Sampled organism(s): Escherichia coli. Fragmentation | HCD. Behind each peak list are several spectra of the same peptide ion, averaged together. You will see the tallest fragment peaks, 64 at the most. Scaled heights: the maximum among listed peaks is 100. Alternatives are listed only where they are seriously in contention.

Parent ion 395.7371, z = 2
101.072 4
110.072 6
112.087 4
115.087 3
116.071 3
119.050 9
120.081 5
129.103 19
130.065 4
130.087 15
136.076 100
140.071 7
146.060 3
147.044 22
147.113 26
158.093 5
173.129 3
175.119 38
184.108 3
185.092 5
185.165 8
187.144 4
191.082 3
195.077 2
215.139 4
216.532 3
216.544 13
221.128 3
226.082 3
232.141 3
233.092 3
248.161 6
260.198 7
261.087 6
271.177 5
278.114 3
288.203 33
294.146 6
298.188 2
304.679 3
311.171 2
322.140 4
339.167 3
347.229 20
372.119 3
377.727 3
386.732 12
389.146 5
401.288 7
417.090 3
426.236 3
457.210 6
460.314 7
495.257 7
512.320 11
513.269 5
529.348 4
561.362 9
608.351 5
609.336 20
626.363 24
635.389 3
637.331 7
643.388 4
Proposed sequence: QTTLSLK (99%)
Modifications: none
Formula: C34H63N9O12
Theoretical neutral mass: 789.4596 Da
Backbone bonds with an ion: 5 of 6
Order not fixed by the main ion series: Q1-T2
Annotated peaks: 147.113 (y1) | 347.229 (y3) | 129.103 (y1-H2O) | 130.087 (y1-NH3) | 386.732 (p-H2O(2+)) | 561.362 (y5) | 260.198 (y2) | 460.314 (y4) | 513.269 (b5-H2O) | 101.072 (a1) | 426.236 (b4-H2O)